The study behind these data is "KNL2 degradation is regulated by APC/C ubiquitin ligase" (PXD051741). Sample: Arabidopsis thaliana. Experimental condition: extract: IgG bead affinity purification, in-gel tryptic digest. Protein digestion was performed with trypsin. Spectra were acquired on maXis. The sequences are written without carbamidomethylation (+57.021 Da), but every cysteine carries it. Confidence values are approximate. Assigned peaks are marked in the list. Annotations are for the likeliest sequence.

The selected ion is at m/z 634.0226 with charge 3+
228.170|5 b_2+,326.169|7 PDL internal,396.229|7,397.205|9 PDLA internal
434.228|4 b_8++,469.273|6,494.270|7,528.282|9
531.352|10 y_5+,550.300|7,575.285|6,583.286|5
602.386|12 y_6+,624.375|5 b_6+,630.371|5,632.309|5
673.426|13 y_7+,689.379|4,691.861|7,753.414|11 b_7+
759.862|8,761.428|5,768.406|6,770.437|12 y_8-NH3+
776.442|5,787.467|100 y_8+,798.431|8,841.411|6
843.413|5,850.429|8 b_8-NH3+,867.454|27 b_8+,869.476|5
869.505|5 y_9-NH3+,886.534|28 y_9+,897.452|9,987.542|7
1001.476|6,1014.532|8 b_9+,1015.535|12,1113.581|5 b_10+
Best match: KVPDLAENFVNAAASLLK [0.99]
Explained intensity: 64%
Bonds covered: 9 of 17